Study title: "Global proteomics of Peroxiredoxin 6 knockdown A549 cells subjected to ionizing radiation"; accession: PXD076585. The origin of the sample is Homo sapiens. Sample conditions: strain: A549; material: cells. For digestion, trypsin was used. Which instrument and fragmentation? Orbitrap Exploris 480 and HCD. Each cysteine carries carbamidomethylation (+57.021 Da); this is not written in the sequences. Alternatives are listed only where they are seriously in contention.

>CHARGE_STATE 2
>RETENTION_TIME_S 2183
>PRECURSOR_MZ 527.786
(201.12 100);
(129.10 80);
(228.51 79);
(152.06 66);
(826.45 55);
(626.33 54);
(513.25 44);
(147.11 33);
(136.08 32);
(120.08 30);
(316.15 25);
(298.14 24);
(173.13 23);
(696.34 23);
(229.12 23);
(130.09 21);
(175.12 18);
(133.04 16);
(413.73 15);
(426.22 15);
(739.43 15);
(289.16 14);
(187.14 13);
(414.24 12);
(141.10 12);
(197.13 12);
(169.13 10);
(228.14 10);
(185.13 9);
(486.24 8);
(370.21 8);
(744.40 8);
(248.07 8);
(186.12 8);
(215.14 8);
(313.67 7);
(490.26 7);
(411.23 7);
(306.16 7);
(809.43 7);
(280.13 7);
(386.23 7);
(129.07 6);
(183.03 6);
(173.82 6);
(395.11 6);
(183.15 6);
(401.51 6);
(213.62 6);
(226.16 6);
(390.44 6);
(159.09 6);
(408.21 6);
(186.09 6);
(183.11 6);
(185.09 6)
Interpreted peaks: {"175.12": "y1", "289.16": "y3", "426.22": "y4", "513.25": "y5", "626.33": "y6", "313.67": "y6++", "739.43": "y7", "370.21": "y7++", "826.45": "y8", "413.73": "y8++", "229.12": "b2", "316.15": "b3", "408.21": "y4-H2O", "809.43": "y8-NH3", "298.14": "b3-H2O", "411.23": "b4-H2O", "201.12": "a2"}
Best hit: DLSLLSHGGR
Estimated confidence: 0.99
Not ruled out: none
Modified residues: none
Elemental formula: C44H75N15O15
Calculated monoisotopic mass: 1053.5567 Da
Intensity explained: 41%
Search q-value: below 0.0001
Protein's organism: Homo sapiens
Neutral mass: 1053.557 Da
Residues the ladder does not order: D1-L2